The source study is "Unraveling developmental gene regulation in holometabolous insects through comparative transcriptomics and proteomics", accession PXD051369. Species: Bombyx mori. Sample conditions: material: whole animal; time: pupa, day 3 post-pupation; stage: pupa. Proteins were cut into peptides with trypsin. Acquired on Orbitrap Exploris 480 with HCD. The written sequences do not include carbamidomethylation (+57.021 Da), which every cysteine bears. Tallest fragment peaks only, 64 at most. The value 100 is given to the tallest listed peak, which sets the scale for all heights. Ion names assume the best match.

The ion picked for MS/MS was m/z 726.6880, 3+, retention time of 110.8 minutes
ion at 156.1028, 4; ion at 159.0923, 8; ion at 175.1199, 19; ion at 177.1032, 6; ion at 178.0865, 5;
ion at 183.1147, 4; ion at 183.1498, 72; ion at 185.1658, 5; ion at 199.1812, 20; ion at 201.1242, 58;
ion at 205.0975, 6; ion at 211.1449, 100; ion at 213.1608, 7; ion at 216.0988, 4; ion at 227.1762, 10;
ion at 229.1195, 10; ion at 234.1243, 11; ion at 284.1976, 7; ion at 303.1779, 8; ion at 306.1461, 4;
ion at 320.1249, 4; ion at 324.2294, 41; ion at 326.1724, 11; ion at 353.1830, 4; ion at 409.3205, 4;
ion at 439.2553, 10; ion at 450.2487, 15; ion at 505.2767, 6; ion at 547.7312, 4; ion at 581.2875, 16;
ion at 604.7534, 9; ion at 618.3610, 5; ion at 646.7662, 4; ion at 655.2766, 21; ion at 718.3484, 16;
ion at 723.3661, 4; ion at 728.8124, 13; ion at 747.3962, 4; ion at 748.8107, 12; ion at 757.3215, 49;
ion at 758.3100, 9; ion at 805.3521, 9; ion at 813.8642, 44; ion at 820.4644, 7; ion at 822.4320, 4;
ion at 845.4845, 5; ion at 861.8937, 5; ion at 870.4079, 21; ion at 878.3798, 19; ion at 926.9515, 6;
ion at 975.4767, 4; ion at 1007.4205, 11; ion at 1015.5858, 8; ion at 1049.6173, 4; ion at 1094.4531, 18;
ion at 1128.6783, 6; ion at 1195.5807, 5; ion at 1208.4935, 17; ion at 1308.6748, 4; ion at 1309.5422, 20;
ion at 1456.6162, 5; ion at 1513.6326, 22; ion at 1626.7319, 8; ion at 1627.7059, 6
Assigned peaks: 175.12 y1 +R, 303.18 y2 +Q, 450.25 y3 +F, 581.29 y4 +M, 718.35 y5 +H, 878.38 y6 +C, 1007.42 y7 +E, 1094.45 y8 +S, 547.73 y8++, 1208.49 y9 +N, 604.75 y9++, 1309.54 y10 +T, 655.28 y10++, 1456.62 y11 +F, 728.81 y11++, 1513.63 y12 +G, 757.32 y12++, 1626.73 y13 +I, 813.86 y13++, 870.41 y14++ +I, 926.95 y15++ +L, 975.48 y16++ +P, 229.12 b2 +DI, 326.17 b3 +P, 439.26 b4 +L, 646.77 y10-NH3++, 748.81 y12-NH3++, 805.35 y13-NH3++, 861.89 y14-NH3++, 201.12 a2, 177.10 int. GF-CO, 183.15 int. IP-CO, 199.18 int. LI-CO, 205.10 int. GF, 211.14 int. IP, 216.10 int. TN, 227.18 int. LI, 284.20 int. IIG, 306.15 int. GFT, 324.23 int. IPL
Likeliest peptide: DIPLIIGFTNSECHMFQR, probability 0.99
Modifications: only the fixed ones; Mass error: +1.1 ppm; Intensity explained: 85%; Bonds covered: 16 of 17; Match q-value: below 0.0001; Protein match: Carboxylic ester hydrolase (jhe, Q6RVD1); Order not fixed by the main ion series: D1-I2